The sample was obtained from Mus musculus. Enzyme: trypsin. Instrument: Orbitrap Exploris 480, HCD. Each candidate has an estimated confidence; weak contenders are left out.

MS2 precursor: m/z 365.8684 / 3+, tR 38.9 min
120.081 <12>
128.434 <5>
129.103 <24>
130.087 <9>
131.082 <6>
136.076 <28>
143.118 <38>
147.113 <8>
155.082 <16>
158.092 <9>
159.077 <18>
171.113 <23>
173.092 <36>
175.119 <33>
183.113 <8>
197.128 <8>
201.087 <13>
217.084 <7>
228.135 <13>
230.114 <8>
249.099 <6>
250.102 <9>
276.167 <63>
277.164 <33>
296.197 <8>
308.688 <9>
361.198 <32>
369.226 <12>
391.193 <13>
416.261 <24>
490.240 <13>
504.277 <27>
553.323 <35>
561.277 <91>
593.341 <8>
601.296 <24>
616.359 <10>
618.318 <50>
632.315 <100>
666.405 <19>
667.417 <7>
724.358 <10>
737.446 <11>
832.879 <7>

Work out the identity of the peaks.
158.092 y1-NH3+, 173.092 a2+, 175.119 y1+, 201.087 b2+, 230.114 internal SAA, 277.164 y5++, 369.226 y7++, 416.261 y4+, 553.323 y5+, 666.405 y6+, 737.446 y7+

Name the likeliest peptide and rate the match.
AESAALHAGLR - 0.99

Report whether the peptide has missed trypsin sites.
Missed cleavages: none.

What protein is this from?
Transforming acidic coiled-coil-containing protein 1 (Tacc1, Q6Y685), residues 726 to 736.

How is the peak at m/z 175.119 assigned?
m/z 175.119 is y1+: the last residue (R), charge 1+.

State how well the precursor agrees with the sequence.
Referenced to the computed m/z of 365.8684, the error is +0.1 ppm.